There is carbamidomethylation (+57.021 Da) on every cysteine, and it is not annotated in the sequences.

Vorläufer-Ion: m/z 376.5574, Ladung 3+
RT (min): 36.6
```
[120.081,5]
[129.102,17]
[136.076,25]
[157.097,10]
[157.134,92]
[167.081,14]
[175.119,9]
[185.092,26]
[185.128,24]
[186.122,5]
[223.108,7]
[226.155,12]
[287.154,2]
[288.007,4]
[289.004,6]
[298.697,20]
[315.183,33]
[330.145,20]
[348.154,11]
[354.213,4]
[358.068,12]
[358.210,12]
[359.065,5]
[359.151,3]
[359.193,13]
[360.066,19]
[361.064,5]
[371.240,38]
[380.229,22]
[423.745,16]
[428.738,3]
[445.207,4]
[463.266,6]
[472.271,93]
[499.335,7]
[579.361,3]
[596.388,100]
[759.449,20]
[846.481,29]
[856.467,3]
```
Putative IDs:
- ALPSYPKPVR (confidence 99%)
Calculated monoisotopic mass: 1126.6499 Da
Share of listed intensity explained: 84%
Bond coverage: 7 of 9
Organism: Homo sapiens
Measured neutral mass: 1126.650 Da
Order taken from the database: A1-L2, P8-V9
Identified fragments: y1 (175.119), y3 (371.240), y3^2 (186.122), y4 (499.335), y5 (596.388), y5^2 (298.697), y6 (759.449), y6^2 (380.229), y7 (846.481), y7^2 (423.745), y8^2 (472.271), y8^3 (315.183), b2 (185.128), y3-NH3 (354.213), y5-NH3 (579.361), y8-H2O^2 (463.266), a2 (157.134), int(PS-CO) (157.097), int(PS-H2O) (167.081), int(PS) (185.092), int(PK) (226.155), int(PSY-H2O) (330.145), int(PSY) (348.154), int(PSYP) (445.207), imm Y (136.076)

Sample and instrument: Species: Homo sapiens. Fragmented by HCD.